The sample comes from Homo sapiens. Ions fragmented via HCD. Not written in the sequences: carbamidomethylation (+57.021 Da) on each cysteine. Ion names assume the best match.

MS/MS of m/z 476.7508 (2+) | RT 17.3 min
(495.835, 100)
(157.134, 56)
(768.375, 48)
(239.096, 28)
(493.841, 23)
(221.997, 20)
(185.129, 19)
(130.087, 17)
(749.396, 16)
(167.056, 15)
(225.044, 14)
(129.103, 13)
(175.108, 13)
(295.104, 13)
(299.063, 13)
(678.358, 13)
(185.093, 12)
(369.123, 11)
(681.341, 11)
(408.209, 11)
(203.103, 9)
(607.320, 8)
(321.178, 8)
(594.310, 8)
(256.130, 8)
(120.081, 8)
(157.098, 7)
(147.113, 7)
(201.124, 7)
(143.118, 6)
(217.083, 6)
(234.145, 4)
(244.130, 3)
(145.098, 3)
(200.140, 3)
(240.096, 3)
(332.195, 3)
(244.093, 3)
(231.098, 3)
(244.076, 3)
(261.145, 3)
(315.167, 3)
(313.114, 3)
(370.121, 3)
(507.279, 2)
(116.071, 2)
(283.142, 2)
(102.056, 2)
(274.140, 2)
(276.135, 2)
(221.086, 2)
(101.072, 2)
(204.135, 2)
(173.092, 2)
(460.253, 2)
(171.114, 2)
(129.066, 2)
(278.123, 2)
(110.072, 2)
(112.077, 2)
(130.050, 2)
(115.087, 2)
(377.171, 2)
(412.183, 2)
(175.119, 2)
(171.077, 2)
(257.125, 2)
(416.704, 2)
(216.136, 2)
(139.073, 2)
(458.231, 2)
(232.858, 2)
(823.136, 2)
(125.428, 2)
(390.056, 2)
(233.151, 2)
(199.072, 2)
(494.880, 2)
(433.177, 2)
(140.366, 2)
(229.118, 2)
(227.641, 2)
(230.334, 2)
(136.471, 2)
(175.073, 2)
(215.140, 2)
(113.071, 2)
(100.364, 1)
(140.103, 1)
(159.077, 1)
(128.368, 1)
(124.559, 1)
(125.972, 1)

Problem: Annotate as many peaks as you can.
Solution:
y1: 147.113
y2: 234.145
y3: 321.178
y4: 408.209
y5: 507.279
y6: 594.310
y7: 681.341
y8: 768.375
b2: 185.129
y1-H2O: 129.103
y1-NH3: 130.087
y2-H2O: 216.136
a2: 157.134
int(SSV-H2O): 256.130
int(SSV): 274.140

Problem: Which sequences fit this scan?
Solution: ALSSSVSSSK, probability 99%

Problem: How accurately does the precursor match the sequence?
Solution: Calculated m/z: 476.7509; error: -0.3 ppm.

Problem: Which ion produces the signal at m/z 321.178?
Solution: The peak at m/z 321.178 is y3: the last 3 residues (SSK), charge 1+.

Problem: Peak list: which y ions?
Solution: y1, y2, y3, y4, y5, y6, y7 and y8.

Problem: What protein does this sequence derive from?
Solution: DNA damage-binding protein 1 (DDB1, Q16531), residues 760 to 769.